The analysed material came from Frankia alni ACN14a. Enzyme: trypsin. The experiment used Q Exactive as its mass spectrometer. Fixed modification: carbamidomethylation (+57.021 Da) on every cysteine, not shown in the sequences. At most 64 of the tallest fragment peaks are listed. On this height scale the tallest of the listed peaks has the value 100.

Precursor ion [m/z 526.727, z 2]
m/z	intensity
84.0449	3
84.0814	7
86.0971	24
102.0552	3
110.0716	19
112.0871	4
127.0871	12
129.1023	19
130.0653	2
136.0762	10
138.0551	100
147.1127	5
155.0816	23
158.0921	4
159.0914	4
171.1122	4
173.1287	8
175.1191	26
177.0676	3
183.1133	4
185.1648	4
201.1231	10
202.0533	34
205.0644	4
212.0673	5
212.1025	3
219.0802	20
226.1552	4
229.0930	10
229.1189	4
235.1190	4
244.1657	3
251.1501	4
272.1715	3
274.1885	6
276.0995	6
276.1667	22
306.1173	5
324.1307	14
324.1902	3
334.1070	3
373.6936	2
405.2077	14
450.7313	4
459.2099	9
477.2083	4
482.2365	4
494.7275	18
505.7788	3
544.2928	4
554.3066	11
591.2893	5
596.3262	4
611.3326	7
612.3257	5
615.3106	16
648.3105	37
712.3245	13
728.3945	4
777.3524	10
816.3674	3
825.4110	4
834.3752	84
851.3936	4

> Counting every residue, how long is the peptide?
A total of 9 residues.

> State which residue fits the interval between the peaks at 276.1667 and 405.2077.
Observed difference: 129.0410. Matching residue: glutamate (E). Residue mass: 129.0426.

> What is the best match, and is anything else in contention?
1. AM(ox)GEGWETR - 99%

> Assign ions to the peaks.
84.0449 (immonium E-H2O); 102.0552 (immonium E); 112.0871 (immonium R-NH3); 155.0816 (b2-CH4SO); 158.0921 (y1-NH3); 159.0914 (immonium W); 175.1191 (y1); 212.1025 (b3-CH4SO); 219.0802 (b2); 276.0995 (b3); 276.1667 (y2); 334.1070 (internal-M(ox)GE); 405.2077 (y3); 494.7275 (p-CH4SO^2); 591.2893 (y4); 648.3105 (y5); 777.3524 (y6); 816.3674 (y7-H2O); 834.3752 (y7)